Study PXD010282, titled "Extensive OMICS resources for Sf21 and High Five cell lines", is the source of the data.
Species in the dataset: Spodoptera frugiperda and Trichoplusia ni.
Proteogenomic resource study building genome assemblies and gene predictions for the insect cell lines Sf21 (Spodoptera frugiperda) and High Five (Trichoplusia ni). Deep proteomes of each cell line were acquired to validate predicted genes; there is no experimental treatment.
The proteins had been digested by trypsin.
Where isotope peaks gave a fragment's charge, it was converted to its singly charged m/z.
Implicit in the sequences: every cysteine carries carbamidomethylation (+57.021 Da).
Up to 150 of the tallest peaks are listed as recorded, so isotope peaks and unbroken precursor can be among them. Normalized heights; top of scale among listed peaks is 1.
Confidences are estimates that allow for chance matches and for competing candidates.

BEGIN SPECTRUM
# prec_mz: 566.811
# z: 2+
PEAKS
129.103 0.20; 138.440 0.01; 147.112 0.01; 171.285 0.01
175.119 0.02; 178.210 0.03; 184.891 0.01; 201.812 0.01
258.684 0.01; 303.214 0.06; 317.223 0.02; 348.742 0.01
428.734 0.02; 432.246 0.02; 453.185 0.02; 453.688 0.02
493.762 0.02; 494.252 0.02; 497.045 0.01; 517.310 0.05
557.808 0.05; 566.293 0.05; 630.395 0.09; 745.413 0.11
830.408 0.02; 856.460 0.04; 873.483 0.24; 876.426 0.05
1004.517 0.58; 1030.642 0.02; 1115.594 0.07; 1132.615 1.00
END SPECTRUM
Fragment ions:
y1 +K	147.112
y2 +R	303.214
y4 +VD	517.310
y5 +I	630.395
y6 +D	745.413
y7 +Q	873.483
y8 +M	1004.517
b7	830.408
b8^2+ +R	493.762
y1-H2O	129.103
y7-NH3	856.460
y7-NH3^2+	428.734
y8-NH3^2+	494.252
p-H2O^2+	557.808
p	1132.615
Call: KMQDIVDRK
Reliability: near certain, 99%
PTMs: none; Calculated monoisotopic mass: 1131.6070 Da; Share of listed intensity explained: 87%; Bonds covered: 7 of 8; Residues the ladder does not order: V6-D7